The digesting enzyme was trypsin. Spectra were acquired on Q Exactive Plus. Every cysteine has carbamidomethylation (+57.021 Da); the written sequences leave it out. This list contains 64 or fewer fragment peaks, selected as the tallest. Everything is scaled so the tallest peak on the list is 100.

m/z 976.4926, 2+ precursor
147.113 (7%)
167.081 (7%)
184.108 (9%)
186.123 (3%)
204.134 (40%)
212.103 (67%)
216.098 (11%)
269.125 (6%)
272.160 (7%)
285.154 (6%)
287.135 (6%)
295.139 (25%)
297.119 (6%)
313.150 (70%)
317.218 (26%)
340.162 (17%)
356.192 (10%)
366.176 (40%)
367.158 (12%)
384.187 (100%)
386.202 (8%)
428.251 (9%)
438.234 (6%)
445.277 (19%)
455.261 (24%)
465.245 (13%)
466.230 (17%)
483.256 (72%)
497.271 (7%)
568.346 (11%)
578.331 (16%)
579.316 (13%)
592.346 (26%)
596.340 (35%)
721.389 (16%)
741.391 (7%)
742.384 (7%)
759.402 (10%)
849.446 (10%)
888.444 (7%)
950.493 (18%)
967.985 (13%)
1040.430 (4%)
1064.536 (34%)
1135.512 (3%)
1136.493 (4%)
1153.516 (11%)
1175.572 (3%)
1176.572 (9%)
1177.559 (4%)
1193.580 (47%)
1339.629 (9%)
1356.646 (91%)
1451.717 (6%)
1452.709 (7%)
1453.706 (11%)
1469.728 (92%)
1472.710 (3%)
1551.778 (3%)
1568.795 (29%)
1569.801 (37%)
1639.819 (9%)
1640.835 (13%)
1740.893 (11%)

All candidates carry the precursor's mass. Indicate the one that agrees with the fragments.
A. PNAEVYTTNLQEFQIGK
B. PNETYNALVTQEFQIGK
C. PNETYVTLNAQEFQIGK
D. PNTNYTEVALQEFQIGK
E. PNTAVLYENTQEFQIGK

Candidate E, PNTAVLYENTQEFQIGK. b and y ion matches: 9 for A, 10 for B, 9 for C, 11 for D and 22 for E.

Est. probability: 98%
Ions assigned:
mz,ion
147.113,y1
184.108,a2
186.123,y2-H2O
204.134,y2
212.103,b2
216.098,NT internal
269.125,NTA-H2O internal
272.160,TAV internal
285.154,a3
287.135,NTA internal
295.139,b3-H2O
313.150,b3
317.218,y3
356.192,a4
366.176,b4-H2O
367.158,b4-NH3
384.187,b4
386.202,NTAV internal
428.251,y4-NH3
445.277,y4
455.261,a5
465.245,b5-H2O
466.230,b5-NH3
483.256,b5
568.346,a6
578.331,b6-H2O
579.316,b6-NH3
592.346,y5
596.340,b6
721.389,y6
741.391,b7-H2O
742.384,b7-NH3
759.402,b7
849.446,y7
888.444,b8
950.493,y8
967.985,p-NH3 2+
1064.536,y9
1175.572,y10-H2O
1193.580,y10
1356.646,y11
1451.717,y12-H2O
1452.709,y12-NH3
1453.706,y12-NH3 iso1
1469.728,y12
1551.778,y13-NH3
1568.795,y13
1569.801,y13 iso1
1639.819,y14
1640.835,y14 iso1
1740.893,y15